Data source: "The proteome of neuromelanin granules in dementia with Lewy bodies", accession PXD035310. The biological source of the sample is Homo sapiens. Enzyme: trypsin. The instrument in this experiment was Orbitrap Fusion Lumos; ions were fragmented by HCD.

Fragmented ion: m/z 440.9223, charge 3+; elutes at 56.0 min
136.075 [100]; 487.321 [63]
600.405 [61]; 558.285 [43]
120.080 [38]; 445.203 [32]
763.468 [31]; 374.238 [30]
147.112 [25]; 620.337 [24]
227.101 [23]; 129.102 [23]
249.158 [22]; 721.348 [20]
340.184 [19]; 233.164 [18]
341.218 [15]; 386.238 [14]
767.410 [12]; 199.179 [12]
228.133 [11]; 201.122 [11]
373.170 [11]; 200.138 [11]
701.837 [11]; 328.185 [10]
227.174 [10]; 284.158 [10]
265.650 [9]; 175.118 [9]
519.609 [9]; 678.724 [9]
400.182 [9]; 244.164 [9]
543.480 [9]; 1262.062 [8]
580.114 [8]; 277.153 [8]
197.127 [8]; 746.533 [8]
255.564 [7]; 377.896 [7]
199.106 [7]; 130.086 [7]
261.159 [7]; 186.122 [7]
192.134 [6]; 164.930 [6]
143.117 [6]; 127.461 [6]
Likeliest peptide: [Carbamidomethyl]-KSDGIYIINLK [moderate]; or K[Carbamidomethyl]SDGIYIINLK [very weak]; or KSD[Carbamidomethyl]GIYIINLK [very weak]
The site of the modification is ambiguous.
Measured neutral mass: 1319.745 Da
Ions assigned under the best match:
y1-H2O 129.10
y1-NH3 130.09
imm Y 136.08
y1 147.11
b1 186.12
int II-CO 199.18
int IN-CO 200.14
int II 227.17
int IN 228.13
y4++ 244.16
int IY-CO 249.16
int IY 277.15
int IIN 341.22
int SDGI 373.17
y3 374.24
b4 445.20
y4 487.32
b5 558.29
y5 600.41
b6 721.35
y6 763.47